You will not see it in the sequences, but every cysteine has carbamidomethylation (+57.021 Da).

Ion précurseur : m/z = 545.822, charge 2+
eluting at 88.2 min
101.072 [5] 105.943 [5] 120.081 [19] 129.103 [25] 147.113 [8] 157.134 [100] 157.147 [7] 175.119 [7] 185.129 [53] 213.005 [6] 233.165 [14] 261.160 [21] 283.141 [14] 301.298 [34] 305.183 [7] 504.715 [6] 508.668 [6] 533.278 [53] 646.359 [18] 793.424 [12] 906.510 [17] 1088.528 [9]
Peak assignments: 147.11 y1 +K, 305.18 y3 +SA, 533.28 y5 +PM, 646.36 y6 +L, 793.42 y7 +F, 906.51 y8 +L, 185.13 b2 +AI, 129.10 y1-18, 157.13 a2, 233.17 LF-28 internal, 261.16 LF internal, 120.08 Imm-F
Top hit: AILFLPMSAK
Confidence: 99%
Modified residues: none | Formula: C52H87N11O12S | Monoisotopic mass: 1089.6256 Da | Explained intensity: 77% | Bonds covered: 6 of 9 | Organism: Homo sapiens

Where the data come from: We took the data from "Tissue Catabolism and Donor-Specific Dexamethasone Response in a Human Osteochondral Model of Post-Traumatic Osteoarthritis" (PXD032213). This one is from Homo sapiens. Sample details: material: articular cartilage; clinical group: normal (Collins grade 0-1); treatment: no treatment; time: 21 days culture; medium: low-glucose phenol red-free DMEM. Digestion of the proteins employed trypsin. Spectra from Q Exactive HF-X, fragmentation method HCD.